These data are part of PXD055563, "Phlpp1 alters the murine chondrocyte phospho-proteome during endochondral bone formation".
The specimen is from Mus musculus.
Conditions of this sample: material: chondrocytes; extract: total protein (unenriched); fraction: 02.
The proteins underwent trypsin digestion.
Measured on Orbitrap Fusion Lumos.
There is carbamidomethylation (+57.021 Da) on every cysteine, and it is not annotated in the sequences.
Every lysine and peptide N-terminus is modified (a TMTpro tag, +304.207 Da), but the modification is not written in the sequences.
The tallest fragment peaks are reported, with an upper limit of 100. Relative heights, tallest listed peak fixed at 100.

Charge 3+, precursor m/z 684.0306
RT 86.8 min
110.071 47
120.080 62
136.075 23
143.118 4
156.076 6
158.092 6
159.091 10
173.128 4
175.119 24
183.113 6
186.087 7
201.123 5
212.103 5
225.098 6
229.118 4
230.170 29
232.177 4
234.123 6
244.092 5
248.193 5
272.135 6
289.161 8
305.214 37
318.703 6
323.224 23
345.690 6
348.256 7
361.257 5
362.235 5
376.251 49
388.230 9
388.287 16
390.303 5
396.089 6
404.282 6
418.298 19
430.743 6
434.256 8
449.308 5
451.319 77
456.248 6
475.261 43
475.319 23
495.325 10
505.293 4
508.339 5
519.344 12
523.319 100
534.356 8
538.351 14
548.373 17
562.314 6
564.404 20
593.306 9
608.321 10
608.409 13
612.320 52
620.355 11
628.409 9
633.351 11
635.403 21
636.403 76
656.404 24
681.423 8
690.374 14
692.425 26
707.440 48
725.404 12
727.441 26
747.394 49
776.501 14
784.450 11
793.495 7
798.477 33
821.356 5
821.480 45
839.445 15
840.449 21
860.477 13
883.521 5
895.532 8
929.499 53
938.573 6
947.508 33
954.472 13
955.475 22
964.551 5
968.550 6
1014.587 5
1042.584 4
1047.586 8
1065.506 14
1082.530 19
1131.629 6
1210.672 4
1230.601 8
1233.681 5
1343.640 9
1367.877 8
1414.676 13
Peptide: AFIANFQDNLHSVNR
Chance of being right: 0.99
Alternative assignments: none
Modifications: only the fixed ones
Chemical formula: C85[13C]7H141N25[15N]2O26
Theoretical neutral mass: 2049.0717 Da
Intensity explained: 45%
Bond coverage: 14 of 14
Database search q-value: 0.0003
Residues whose order the peaks leave open: none
Explained peaks:
- H immonium, 110.071
- F immonium, 120.080
- y(1)-NH3, 158.092
- y(1), 175.119
- AN internal, 186.087
- HS internal, 225.098
- QD internal, 244.092
- y(2)-NH3, 272.135
- y(2), 289.161
- intact tag, 305.214
- a(1), 348.256
- b(1), 376.251
- y(3), 388.230
- y(4), 475.261
- a(2), 495.325
- b(2), 523.319
- a(3), 608.409
- y(5), 612.320
- b(3), 636.403
- b(4), 707.440
- y(6), 725.404
- b(5), 821.480
- y(7), 839.445
- y(8), 954.472
- b(6), 968.550
- y(9)-NH3, 1065.506
- y(9), 1082.530
- y(11), 1343.640
- y(12), 1414.676